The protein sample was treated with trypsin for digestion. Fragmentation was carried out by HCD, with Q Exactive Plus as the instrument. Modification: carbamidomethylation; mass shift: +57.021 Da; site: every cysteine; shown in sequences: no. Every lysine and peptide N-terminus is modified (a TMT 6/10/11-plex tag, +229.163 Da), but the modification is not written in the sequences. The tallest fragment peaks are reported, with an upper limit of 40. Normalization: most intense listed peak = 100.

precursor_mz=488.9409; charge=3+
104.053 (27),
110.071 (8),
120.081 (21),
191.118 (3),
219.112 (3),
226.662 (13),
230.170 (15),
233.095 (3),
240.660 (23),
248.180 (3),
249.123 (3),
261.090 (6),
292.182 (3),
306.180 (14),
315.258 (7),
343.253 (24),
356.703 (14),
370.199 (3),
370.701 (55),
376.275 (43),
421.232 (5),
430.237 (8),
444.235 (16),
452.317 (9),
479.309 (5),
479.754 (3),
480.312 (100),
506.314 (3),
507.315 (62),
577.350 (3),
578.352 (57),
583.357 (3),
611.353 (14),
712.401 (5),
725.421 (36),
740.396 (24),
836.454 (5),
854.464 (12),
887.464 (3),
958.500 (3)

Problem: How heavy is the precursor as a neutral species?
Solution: It comes to 1463.801 Da, via (m/z − 1.00728) × 3.

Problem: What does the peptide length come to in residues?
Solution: Residue count: 8.

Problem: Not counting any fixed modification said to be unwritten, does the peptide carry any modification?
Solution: No modification to report.

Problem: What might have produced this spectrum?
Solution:
1. IHMEFAMK, probability 99%

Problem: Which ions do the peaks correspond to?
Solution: y(1) 376.275 | y(2) 507.315 | y(3) 578.352 | y(4) 725.421 | y(5) 854.464 | b(1) 343.253 | b(2) 480.312 | b(2)++ 240.660 | b(3) 611.353 | b(3)++ 306.180 | b(4) 740.396 | b(4)++ 370.701 | b(5) 887.464 | b(5)++ 444.235 | b(6) 958.500 | b(6)++ 479.754 | y(5)-H2O 836.454 | a(1) 315.258 | a(2) 452.317 | a(3) 583.357 | a(4) 712.401 | internal FA-CO 191.118 | internal FA 219.112 | internal ME-CO 233.095 | internal ME 261.090 | imm. M 104.053 | imm. H 110.071 | imm. F 120.081 | intact tag 230.170

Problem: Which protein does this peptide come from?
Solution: Ribosomal protein/NADH dehydrogenase domain-containing protein (CTHT_0008640, G0S040, Chaetomium thermophilum), residues 33 to 40.